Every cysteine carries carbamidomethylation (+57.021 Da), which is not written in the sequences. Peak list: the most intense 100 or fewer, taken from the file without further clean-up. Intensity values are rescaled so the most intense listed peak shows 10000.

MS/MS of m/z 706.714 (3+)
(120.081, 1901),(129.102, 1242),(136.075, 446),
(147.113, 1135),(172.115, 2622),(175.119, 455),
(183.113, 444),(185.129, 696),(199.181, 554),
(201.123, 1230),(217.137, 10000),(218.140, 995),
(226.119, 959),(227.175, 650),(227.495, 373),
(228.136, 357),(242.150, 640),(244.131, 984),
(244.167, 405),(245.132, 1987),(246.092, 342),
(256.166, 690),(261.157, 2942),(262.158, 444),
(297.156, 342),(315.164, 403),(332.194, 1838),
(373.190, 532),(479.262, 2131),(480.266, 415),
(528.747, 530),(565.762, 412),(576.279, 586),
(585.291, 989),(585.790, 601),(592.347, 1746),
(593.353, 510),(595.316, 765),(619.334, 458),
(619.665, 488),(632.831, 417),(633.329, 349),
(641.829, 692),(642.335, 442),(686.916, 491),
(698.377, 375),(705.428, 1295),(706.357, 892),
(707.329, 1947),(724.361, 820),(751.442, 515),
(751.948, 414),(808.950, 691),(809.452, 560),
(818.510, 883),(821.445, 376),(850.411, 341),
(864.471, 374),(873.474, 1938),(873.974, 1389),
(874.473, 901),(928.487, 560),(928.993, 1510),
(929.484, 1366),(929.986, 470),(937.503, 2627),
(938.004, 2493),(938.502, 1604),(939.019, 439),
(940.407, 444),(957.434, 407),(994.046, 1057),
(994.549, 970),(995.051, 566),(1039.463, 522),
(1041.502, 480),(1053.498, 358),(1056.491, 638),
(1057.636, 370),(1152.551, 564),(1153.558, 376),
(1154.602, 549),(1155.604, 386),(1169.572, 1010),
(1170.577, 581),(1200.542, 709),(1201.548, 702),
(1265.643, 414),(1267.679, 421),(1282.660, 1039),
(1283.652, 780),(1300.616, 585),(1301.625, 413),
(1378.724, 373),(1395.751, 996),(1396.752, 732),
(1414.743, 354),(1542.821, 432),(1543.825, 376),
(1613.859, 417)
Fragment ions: F immonium 120.081; y1-18 129.102; y1 147.113; LL-28 internal 199.181; a2 217.137; a2 M+1 218.140; LL internal 227.175; LQ internal 242.150; y2-17 244.131; b2 245.132; y2 261.157; y2 M+1 262.158; y3-17 315.164; y3 332.194; b3 373.190; y4 479.262; y4 M+1 480.266; b9^2+ 565.762; y5 592.347; y5 M+1 593.353; y12^2+ 686.916; y13^2+ 751.442; y13^2+ M+1 751.948; y14^2+ 808.950; y14^2+ M+1 809.452; y7 818.510; y15-18^2+ 864.471; y15^2+ 873.474; y15^2+ M+1 873.974; y15^2+ M+2 874.473; y16-18^2+ 928.487; y16-17^2+ 928.993; y16^2+ 937.503; y16^2+ M+1 938.004; y16^2+ M+2 938.502; y17^2+ 994.046; y17^2+ M+1 994.549; y17^2+ M+2 995.051; b11 1300.616; b11 M+1 1301.625
Suggested sequence: MLQEDELRDAVLLLFANK (prob. 0.99)
Modifications: none
Molecular formula: C94H156N24O29S
Share of listed intensity explained: 58%
Protein: ADP-ribosylation factor 4 (ARF4, Q3SZF2)

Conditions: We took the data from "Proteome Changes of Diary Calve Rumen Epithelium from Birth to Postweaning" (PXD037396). In terms of species, the sample is from Bos taurus. The sample was digested using trypsin. Instrument = Q Exactive HF; fragmentation = HCD.